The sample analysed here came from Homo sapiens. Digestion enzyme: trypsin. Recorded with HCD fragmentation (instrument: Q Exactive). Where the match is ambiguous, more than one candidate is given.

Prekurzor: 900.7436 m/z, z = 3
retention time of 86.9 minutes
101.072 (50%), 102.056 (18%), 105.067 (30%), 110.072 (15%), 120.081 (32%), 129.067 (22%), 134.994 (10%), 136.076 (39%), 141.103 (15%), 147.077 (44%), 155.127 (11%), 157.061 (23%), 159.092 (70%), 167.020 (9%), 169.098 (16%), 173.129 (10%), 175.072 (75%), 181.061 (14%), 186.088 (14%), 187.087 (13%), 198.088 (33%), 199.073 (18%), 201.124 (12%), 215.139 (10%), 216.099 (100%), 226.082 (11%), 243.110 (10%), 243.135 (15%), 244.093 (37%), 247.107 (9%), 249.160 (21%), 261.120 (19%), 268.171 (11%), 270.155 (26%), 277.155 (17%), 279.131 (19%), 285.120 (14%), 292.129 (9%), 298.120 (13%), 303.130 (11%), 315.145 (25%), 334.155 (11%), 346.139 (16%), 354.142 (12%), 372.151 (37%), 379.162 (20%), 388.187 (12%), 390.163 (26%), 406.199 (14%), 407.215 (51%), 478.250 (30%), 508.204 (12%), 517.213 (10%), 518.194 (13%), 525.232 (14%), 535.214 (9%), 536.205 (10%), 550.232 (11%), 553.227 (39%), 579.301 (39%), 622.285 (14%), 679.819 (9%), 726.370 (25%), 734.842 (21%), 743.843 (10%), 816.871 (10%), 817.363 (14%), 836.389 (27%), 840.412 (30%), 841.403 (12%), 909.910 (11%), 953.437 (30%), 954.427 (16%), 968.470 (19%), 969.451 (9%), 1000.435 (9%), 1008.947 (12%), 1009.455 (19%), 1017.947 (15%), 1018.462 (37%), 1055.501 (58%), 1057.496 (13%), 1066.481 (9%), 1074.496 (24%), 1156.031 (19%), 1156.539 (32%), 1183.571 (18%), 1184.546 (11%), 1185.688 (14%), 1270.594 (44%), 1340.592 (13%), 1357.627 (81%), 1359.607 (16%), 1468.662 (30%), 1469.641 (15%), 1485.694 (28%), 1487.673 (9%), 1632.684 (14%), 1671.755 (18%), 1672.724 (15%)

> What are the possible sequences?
{"SSSQYIESFWQSSQSQNFTAHDK[Label:13C(6)15N(2)]": "99%"}

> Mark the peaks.
101.072 (immonium Q); 102.056 (immonium E); 110.072 (immonium H); 120.081 (immonium F); 136.076 (immonium Y); 147.077 (a2); 155.127 (y1); 157.061 (b2-18); 159.092 (immonium W); 175.072 (b2); 198.088 (SQ-18 internal); 215.139 (IE-28 internal); 216.099 (SQ internal); 243.110 (QN internal); 243.135 (IE internal); 244.093 (b3-18); 249.160 (YI-28 internal); 270.155 (y2); 277.155 (YI internal); 285.120 (SSQ-18 internal); 292.129 (QY internal); 303.130 (SSQ internal); 315.145 (WQ internal); 334.155 (FW internal); 372.151 (b4-18); 379.162 (SQY internal); 388.187 (YIE-18 internal); 390.163 (b4); 406.199 (YIE internal); 407.215 (y3); 478.250 (y4); 525.232 (a5); 535.214 (b5-18); 536.205 (b5-17); 550.232 (ESFW internal); 553.227 (b5); 579.301 (y5); 726.370 (y6); 734.842 (y13-17^2); 836.389 (y14^2); 840.412 (y7); 909.910 (y15^2); 953.437 (y16^2); 968.470 (y8); 1008.947 (y17-18^2); 1009.455 (y17-17^2); 1017.947 (y17^2); 1055.501 (y9); 1074.496 (y18^2); 1156.031 (y19^2); 1156.539 (y19^2 M+1); 1183.571 (y10); 1270.594 (y11); 1340.592 (y12-17); 1357.627 (y12); 1468.662 (y13-17); 1485.694 (y13); 1671.755 (y14)

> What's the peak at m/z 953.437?
m/z 953.437: y16^2, the last 16 residues (SFWQSSQSQNFTAHDK), charge 2+.

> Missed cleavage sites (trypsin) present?
None present.

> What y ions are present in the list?
y1, y2, y3, y4, y5, y6, y7, y8, y9, y10, y11, y12, y13, y14, y15, y16, y17, y18 and y19.